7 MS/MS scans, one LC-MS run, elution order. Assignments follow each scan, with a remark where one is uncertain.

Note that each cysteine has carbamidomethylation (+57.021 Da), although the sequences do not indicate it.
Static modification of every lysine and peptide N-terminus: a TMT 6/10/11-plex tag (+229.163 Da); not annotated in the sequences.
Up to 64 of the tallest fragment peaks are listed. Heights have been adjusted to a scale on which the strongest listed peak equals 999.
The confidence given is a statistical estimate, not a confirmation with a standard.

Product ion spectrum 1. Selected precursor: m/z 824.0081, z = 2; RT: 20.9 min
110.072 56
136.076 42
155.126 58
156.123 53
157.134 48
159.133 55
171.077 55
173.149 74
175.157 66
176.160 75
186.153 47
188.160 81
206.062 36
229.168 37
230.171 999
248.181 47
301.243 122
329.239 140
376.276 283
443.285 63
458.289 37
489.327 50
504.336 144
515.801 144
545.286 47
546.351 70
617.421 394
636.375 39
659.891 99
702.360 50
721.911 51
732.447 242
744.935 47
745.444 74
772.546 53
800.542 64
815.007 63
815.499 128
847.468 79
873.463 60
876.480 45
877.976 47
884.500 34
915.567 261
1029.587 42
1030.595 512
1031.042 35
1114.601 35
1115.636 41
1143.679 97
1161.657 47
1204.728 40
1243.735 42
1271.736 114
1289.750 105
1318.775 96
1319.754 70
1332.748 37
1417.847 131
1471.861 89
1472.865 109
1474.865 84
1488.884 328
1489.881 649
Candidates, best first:
  VNKDDIQK [confident, 99%]
Peak identities: {"230.171": "whole tag", "301.243": "a1", "329.239": "b1", "376.276": "y1", "443.285": "b2", "458.289": "b4++", "504.336": "y2", "515.801": "b5++", "617.421": "y3", "636.375": "b7++", "659.891": "y7++", "702.360": "NKDD internal", "732.447": "y4", "772.546": "a3", "800.542": "b3", "815.007": "precursor-H2O++", "815.499": "precursor-NH3++", "847.468": "y5", "915.567": "b4", "1030.595": "b5", "1143.679": "b6", "1204.728": "y6", "1243.735": "a7", "1271.736": "b7", "1318.775": "y7"}

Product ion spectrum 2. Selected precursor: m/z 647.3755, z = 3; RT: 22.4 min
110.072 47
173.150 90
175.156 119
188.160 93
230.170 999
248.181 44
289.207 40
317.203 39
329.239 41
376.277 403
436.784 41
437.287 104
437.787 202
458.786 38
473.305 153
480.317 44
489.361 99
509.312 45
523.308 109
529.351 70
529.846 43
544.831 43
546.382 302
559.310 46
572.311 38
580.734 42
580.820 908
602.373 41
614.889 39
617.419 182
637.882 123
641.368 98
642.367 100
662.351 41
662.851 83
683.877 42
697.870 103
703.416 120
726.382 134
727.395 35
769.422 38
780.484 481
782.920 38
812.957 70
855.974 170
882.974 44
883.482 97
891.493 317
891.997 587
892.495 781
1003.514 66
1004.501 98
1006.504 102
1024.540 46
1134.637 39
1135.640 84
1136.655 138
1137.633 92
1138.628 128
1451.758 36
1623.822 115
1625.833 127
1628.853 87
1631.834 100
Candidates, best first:
  SQNKEDYAGLK [confident, 99%]
Peak identities: {"230.170": "whole tag", "289.207": "a1", "317.203": "b1", "376.277": "y1", "458.786": "b4++", "489.361": "y2", "523.308": "b5++", "529.351": "y3-NH3", "546.382": "y3", "559.310": "b3", "572.311": "b6-NH3++", "580.820": "b6++", "617.419": "y4", "641.368": "precursor-H2O+++", "662.351": "b7++", "697.870": "b8++", "726.382": "b9++", "780.484": "y5", "782.920": "b10++", "1451.758": "b9"}

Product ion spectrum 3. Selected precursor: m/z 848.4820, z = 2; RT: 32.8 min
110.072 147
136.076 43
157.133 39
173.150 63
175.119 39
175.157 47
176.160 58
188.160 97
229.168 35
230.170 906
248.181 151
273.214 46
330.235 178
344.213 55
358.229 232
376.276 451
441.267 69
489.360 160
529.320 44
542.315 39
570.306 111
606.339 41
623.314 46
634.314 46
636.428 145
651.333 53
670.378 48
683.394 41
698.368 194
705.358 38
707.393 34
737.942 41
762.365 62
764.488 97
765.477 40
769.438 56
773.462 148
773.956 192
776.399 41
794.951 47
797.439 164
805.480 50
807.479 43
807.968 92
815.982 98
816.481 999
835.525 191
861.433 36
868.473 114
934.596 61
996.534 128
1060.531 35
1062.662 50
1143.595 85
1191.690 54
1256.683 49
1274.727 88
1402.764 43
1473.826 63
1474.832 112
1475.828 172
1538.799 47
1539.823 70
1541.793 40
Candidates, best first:
  QM[Oxidation]EQVAQFLK [confident, 99%]
Peak identities: {"230.170": "whole tag", "330.235": "a1", "358.229": "b1", "376.276": "y1", "441.267": "b2-CH4SO", "489.360": "y2", "570.306": "b3-CH4SO", "636.428": "y3", "698.368": "b4-CH4SO", "762.365": "b4", "764.488": "y4", "797.439": "b5-CH4SO", "816.481": "precursor-CH4SO++", "835.525": "y5", "861.433": "b5", "868.473": "b6-CH4SO", "934.596": "y6", "996.534": "b7-CH4SO", "1060.531": "b7", "1062.662": "y7", "1143.595": "b8-CH4SO", "1191.690": "y8", "1256.683": "b9-CH4SO", "1274.727": "y9-CH4SO"}

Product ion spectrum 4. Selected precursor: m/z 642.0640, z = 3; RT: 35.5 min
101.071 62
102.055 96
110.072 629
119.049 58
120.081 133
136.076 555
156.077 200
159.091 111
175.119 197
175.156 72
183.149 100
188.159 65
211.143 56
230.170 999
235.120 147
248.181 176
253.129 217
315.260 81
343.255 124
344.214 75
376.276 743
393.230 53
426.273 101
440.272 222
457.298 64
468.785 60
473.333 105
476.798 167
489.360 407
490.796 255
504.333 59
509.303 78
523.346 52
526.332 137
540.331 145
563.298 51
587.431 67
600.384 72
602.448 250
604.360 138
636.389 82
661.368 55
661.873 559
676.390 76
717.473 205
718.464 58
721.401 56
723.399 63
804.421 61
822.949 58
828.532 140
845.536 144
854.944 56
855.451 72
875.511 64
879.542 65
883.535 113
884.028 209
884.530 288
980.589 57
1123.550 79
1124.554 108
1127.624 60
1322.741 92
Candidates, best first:
  KYETVQDILK [confident, 99%]
Peak identities: {"101.071": "imm Q", "102.055": "imm E", "136.076": "imm Y", "230.170": "whole tag", "376.276": "y1", "440.272": "b3++", "489.360": "y2", "490.796": "b4++", "540.331": "b5++", "587.431": "b1", "602.448": "y3", "604.360": "b6++", "636.389": "precursor-NH3+++", "661.873": "b7++", "717.473": "y4", "845.536": "y5", "879.542": "b3", "980.589": "b4", "1322.741": "b7"}

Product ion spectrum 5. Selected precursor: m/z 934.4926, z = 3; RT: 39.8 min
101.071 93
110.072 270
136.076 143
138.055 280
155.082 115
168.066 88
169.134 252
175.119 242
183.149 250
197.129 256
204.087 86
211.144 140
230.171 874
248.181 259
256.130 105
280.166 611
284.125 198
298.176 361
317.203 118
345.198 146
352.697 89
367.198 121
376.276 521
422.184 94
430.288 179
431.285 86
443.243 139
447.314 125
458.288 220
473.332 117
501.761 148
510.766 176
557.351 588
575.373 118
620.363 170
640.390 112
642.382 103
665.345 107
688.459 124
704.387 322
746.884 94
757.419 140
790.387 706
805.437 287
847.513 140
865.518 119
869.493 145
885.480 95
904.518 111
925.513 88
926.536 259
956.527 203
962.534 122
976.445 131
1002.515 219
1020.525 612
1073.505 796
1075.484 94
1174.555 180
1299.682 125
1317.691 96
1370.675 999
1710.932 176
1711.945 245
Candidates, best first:
  NYLHQWTCLPDQNDVIQAK [likely, 80%]
  another sequence or form [unlikely, 20%]
Peak identities: {"101.071": "imm Q", "110.072": "imm H", "136.076": "imm Y", "230.171": "whole tag", "376.276": "y1", "430.288": "y2-NH3", "443.243": "b5++", "447.314": "y2", "575.373": "y3", "620.363": "b3", "688.459": "y4", "757.419": "b4", "885.480": "b5"}

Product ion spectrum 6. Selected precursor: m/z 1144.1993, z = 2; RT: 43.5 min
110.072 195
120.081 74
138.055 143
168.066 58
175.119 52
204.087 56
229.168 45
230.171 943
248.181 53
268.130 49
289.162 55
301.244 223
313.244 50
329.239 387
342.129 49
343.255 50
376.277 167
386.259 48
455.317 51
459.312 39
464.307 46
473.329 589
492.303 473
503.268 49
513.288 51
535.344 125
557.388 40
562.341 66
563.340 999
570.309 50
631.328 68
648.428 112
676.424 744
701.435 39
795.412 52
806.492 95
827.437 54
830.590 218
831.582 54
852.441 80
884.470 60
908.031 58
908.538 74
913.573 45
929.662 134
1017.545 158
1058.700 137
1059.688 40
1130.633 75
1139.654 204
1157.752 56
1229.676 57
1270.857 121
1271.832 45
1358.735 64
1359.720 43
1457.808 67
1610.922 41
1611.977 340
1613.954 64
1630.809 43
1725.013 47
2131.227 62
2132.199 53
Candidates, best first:
  VYALPEDLVEVKPK [confident, 99%]
Peak identities: {"230.171": "whole tag", "301.244": "a1", "329.239": "b1", "342.129": "PED internal", "376.277": "y1", "455.317": "y2-H2O", "464.307": "a2", "473.329": "y2", "492.303": "b2", "535.344": "a3", "563.340": "b3", "648.428": "a4", "676.424": "b4", "806.492": "y10++", "830.590": "y3", "908.031": "b12++", "908.538": "b12++ 13C", "929.662": "y4", "1017.545": "b7", "1058.700": "y5", "1130.633": "b8", "1270.857": "y7", "1358.735": "b10", "1457.808": "b11", "1611.977": "y10"}

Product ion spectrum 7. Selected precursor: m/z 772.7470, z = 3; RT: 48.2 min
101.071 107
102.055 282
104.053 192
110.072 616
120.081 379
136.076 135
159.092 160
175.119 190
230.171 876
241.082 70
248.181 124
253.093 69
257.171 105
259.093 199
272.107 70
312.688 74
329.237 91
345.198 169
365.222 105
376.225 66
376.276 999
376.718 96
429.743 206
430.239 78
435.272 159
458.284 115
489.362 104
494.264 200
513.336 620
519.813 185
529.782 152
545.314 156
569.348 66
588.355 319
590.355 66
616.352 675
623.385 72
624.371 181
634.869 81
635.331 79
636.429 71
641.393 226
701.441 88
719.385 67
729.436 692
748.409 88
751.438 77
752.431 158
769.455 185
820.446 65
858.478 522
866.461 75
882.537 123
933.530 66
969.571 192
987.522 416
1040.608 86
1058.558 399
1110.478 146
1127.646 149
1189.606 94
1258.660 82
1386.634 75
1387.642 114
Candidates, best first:
  DISAIEEAMSASLQQHK [confident, 99%]
Peak identities: {"101.071": "imm Q", "102.055": "imm E", "104.053": "imm M", "110.072": "imm H", "230.171": "whole tag", "241.082": "EE-H2O internal", "257.171": "y2++", "259.093": "EE internal", "312.688": "y3-NH3++", "345.198": "b1", "376.276": "y1", "376.718": "y4-NH3++", "458.284": "b2", "513.336": "y2", "545.314": "b3", "588.355": "a4", "616.352": "b4", "623.385": "y3-H2O", "624.371": "y3-NH3", "641.393": "y3", "701.441": "a5", "729.436": "b5", "751.438": "y4-H2O", "752.431": "y4-NH3", "769.455": "y4", "858.478": "b6", "882.537": "y5", "969.571": "y6", "987.522": "b7", "1040.608": "y7", "1058.558": "b8", "1127.646": "y8", "1189.606": "b9"}

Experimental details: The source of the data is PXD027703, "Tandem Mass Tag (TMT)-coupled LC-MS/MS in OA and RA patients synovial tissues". Species of origin: Homo sapiens. Digested with trypsin. The mass spectrometer used was Q Exactive, with HCD as the fragmentation method.